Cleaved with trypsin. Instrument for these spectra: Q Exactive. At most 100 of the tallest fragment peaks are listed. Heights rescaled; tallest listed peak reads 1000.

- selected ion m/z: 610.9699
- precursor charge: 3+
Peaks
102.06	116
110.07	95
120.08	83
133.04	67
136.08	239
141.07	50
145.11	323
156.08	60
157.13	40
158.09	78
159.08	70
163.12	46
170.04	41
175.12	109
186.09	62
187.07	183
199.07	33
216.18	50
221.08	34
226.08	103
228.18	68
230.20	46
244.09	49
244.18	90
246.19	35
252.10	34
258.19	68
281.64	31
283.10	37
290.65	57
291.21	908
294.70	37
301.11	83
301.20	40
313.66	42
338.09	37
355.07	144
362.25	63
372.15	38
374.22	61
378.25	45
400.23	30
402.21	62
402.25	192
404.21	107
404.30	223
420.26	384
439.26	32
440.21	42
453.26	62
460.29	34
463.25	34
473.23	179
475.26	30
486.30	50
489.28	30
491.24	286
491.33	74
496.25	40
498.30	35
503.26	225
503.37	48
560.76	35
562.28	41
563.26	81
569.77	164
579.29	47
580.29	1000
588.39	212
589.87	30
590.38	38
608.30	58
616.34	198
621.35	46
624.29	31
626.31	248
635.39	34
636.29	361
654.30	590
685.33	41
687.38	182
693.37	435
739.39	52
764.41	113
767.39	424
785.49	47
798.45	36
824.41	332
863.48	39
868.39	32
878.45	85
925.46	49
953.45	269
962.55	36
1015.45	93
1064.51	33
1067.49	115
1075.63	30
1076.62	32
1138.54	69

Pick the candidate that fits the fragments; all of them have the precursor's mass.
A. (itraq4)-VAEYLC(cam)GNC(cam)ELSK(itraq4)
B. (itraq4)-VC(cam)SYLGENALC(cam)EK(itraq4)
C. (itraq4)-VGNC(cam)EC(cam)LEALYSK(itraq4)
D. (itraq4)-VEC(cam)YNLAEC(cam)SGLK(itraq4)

Which one? B, (itraq4)-VC(cam)SYLGENALC(cam)EK(itraq4). Matches (b and y ions) = 4 for A, 17 for B, 4 for C and 3 for D.

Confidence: 0.99
Ions assigned:
102.06 → imm(E)
133.04 → imm(C(cam))
136.08 → imm(Y)
145.11 → cleaved tag
158.09 → int. NA-CO
159.08 → int. GE-CO
186.09 → int. NA
187.07 → int. GE
216.18 → a1
226.08 → int. EN-H2O
244.09 → int. EN
244.18 → b1
281.64 → y3-H2O(2+)
283.10 → int. GEN-H2O
290.65 → y3(2+)
291.21 → y1
301.11 → int. GEN
372.15 → int. GENA
402.25 → y2-H2O
404.21 → b2
420.26 → y2
463.25 → a3
473.23 → b3-H2O
491.24 → b3
562.28 → y3-H2O
563.26 → y3-NH3
580.29 → y3
626.31 → a4
636.29 → b4-H2O
654.30 → b4
693.37 → y4
739.39 → a5
764.41 → y5
767.39 → b5
824.41 → b6
878.45 → y6
925.46 → a7
953.45 → b7
1064.51 → y8
1067.49 → b8
1138.54 → b9